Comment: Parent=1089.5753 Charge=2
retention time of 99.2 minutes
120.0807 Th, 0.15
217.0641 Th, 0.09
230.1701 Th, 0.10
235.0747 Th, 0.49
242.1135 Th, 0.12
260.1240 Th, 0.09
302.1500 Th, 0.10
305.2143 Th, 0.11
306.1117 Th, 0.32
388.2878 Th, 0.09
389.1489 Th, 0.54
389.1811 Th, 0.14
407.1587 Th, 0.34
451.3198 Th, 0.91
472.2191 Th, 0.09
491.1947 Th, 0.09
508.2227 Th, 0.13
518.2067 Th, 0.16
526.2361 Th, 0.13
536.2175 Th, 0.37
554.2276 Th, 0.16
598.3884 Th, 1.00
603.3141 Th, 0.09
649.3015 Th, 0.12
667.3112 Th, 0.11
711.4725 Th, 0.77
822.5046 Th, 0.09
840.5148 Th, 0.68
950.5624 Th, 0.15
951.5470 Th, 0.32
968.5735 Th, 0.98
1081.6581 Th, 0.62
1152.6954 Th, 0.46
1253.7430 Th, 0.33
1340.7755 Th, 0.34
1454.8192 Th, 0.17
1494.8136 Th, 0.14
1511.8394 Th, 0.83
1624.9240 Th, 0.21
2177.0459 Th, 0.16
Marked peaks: {"120.0807": "imm. F", "217.0641": "b2-H2O+", "235.0747": "b2+", "242.1135": "b3-CH4SO+", "260.1240": "SAT internal", "305.2143": "intact tag", "306.1117": "b3+", "389.1489": "b4-H2O+", "407.1587": "b4+", "451.3198": "y1+", "526.2361": "a5+", "536.2175": "b5-H2O+", "554.2276": "b5+", "598.3884": "y2+", "603.3141": "b6-CH4SO+", "649.3015": "b6-H2O+", "667.3112": "b6+", "711.4725": "y3+", "822.5046": "y4-H2O+", "840.5148": "y4+", "950.5624": "y5-H2O+", "951.5470": "y5-NH3+", "968.5735": "y5+", "1081.6581": "y6+", "1152.6954": "y7+", "1253.7430": "y8+", "1340.7755": "y9+", "1454.8192": "y10+", "1494.8136": "y11-NH3+", "1511.8394": "y11+", "1624.9240": "y12+"}
Peptide: M(ox)SATFIGNSTAIQELFK(tmtpro) 0.99
Modified residues: oxidation on M1 and a TMTpro tag on K17; Precursor mass error: -0.1 ppm; Backbone bonds with an ion: 15 of 16; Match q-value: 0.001; Neutral mass: 2177.136 Da; Order not shown by the fragments: M1-S2

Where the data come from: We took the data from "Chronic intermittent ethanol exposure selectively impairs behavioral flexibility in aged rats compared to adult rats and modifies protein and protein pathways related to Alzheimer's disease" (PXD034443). Organism: Rattus norvegicus. Sample details: material: hippocampus; time: young adult (8 weeks old at start); tmt mix: ethanol gavage and water gavage rats; fraction: 7. Proteolytic enzyme: trypsin. Instrument for these spectra: Q Exactive HF.